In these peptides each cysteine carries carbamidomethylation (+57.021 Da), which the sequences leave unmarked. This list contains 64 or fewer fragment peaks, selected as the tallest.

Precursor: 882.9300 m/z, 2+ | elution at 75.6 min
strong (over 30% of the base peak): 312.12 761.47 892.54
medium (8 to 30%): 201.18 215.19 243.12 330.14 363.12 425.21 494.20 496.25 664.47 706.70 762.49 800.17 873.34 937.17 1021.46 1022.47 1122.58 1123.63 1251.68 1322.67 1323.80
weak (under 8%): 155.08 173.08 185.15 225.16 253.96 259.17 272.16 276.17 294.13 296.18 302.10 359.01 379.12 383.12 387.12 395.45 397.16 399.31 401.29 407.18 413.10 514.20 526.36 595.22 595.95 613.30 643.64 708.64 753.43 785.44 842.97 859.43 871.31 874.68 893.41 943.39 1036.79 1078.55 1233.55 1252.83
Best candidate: EISIAETEMPGLMSTR [99%]
Chemical formula: C73H125N19O27S2; Calculated monoisotopic mass: 1763.8434 Da; Explained intensity: 68%; Backbone bonds with an ion: 12 of 15; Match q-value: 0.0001; Protein: Adenosylhomocysteinase (ahcY, A9VYP7); Location: 21-36; Taxon: Methylorubrum extorquens; Order taken from the database: E1-I2, G11-L12, T15-R16
Labelled peaks:
  761.47 y7
  892.54 y8
  312.12 b3-H2O
  762.49 y7 13C
  1322.67 y12
  215.19 a2
  425.21 b4-H2O
  1021.46 y9
  1122.58 y10
  330.14 b3
  1251.68 y11
  496.25 b5-H2O
  243.12 b2
  1123.63 y10 13C
  1022.47 y9 13C
  664.47 y6
  1323.80 y12 13C
  494.20 y4
  363.12 y3
  873.34 b8
  225.16 b2-H2O
  514.20 b5
  302.10 a3
  893.41 y8 13C
  1233.55 y11-H2O
  276.17 y2
  259.17 y2-NH3
  1252.83 y11 13C

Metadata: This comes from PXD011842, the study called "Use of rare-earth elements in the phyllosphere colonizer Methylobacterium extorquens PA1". Organism: Methylorubrum extorquens PA1. Recorded for this sample: strain: PA1; material: bacterial cells; setting: in planta (Arabidopsis thaliana phyllosphere). The enzyme used for digestion was trypsin. Run on Orbitrap Fusion, fragmented with HCD. Fragments were measured at unit resolution, so match them within 0.5 m/z.